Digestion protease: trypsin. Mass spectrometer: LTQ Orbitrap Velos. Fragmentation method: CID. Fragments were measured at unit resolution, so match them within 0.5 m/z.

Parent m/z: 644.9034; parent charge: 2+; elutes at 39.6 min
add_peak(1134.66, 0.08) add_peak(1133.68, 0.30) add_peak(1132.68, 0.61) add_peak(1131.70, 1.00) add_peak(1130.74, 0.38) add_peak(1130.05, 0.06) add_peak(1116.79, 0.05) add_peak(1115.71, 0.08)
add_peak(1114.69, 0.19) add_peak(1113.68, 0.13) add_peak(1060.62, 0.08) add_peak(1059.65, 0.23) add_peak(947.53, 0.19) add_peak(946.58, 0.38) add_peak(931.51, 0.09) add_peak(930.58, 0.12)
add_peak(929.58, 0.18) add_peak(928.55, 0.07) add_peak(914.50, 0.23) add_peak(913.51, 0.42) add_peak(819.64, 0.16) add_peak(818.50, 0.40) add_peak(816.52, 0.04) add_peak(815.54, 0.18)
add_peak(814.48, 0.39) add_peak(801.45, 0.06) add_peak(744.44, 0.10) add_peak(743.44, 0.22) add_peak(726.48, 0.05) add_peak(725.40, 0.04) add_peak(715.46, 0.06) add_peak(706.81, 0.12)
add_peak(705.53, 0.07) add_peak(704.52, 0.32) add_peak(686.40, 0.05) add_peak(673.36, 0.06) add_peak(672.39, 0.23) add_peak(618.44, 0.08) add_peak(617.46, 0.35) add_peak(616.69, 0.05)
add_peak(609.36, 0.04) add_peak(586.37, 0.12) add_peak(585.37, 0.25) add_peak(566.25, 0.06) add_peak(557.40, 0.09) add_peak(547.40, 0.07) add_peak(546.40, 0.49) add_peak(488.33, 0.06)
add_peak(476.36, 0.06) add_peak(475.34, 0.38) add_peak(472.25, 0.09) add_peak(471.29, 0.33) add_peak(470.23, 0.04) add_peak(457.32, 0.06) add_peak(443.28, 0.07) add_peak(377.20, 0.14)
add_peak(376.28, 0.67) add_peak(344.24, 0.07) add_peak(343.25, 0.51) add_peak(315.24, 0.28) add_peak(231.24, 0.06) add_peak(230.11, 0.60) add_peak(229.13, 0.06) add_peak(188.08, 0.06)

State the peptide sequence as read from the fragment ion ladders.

With a charge of 2+, the precursor at m/z 644.9034 amounts to 1287.792 Da as a neutral molecule.

The y ions, taken from the C-terminus, build up from water plus a proton (19.018):
y1 376.28: +357.26 = K(+229.16)
y2 475.34: +99.06 = V
y3 546.40: +71.06 = A
y4 617.46: +71.06 = A
y5 704.52: +87.06 = S
y6 818.50: +113.98 = N
y7 946.58: +128.08 = Q
Last y ion to MH+: 342.22 = L/I with the terminal +229.16

b series, N-terminal residue first, counted from a proton (1.007):
b1 343.25: +342.24 = L/I with the terminal +229.16
b2 471.29: +128.04 = Q
b3 585.37: +114.08 = N
b4 672.39: +87.02 = S
b5 743.44: +71.05 = A
b6 814.48: +71.04 = A
b7 913.51: +99.03 = V
Beyond the last b ion, up to the whole peptide (MH+, less water): 357.28 = K(+229.16)

The matching peptide is [TMT6plex]-LQNSAAVK[TMT6plex]; 1287.792 Da is its calculated mass. The steps do not tell L from I, so the letters chosen there are not shown by the ladders.

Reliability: 99%
Identified fragments: 315.24 -> a1+ | 343.25 -> b1+ | 376.28 -> y1+ | 377.20 -> y1+ M+1 | 443.28 -> a2+ | 457.32 -> y2-H2O+ | 471.29 -> b2+ | 472.25 -> b2+ M+1 | 475.34 -> y2+ | 476.36 -> y2+ M+1 | 546.40 -> y3+ | 547.40 -> y3+ M+1 | 557.40 -> a3+ | 585.37 -> b3+ | 586.37 -> b3+ M+1 | 617.46 -> y4+ | 618.44 -> y4+ M+1 | 672.39 -> b4+ | 673.36 -> b4+ M+1 | 686.40 -> y5-H2O+ | 704.52 -> y5+ | 705.53 -> y5+ M+1 | 715.46 -> a5+ | 725.40 -> b5-H2O+ | 726.48 -> b5-NH3+ | 743.44 -> b5+ | 744.44 -> b5+ M+1 | 801.45 -> y6-NH3+ | 814.48 -> b6+ | 815.54 -> b6+ M+1 | 818.50 -> y6+ | 819.64 -> y6+ M+1 | 913.51 -> b7+ | 914.50 -> b7+ M+1 | 928.55 -> y7-H2O+ | 929.58 -> y7-NH3+ | 930.58 -> y7-NH3+ M+1 | 946.58 -> y7+ | 947.53 -> y7+ M+1